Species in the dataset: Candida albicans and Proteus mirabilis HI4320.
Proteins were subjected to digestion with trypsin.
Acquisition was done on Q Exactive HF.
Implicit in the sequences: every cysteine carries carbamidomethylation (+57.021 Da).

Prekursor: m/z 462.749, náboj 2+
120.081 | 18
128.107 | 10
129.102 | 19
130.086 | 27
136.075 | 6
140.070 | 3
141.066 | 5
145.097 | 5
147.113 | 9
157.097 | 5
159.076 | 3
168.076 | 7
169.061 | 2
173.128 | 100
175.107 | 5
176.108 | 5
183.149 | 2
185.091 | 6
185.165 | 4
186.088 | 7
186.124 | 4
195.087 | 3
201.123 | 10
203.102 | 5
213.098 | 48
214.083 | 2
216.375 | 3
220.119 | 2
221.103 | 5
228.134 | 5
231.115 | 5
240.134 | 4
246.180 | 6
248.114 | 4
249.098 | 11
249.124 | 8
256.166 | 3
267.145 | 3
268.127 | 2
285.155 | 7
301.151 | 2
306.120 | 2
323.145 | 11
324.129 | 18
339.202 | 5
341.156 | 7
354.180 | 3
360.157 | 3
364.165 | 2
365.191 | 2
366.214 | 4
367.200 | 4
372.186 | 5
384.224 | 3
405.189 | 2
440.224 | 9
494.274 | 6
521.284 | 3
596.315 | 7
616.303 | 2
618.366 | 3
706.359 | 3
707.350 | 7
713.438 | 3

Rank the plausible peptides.
SIQGVVQHG (prob. 0.99)

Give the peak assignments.
213.10  y2
341.16  y3
440.22  y4
596.32  y6
201.12  b2
195.09  y2-H2O
323.15  y3-H2O
324.13  y3-NH3
707.35  y7-NH3
354.18  y7-NH3(2+)
173.13  a2
129.10  int. GV-CO
157.10  int. GV
186.09  int. QG
228.13  int. VQ
256.17  int. GVV
285.16  int. QGV
365.19  int. VQH
384.22  int. QGVV

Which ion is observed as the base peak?
The peak at m/z 173.128 is a2: the first 2 residues (SI), charge 1+, minus CO.

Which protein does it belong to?
Orotidine 5'-phosphate decarboxylase (pyrF, B4EW04, Proteus mirabilis), residues 240 to 248.

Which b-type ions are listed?
b2.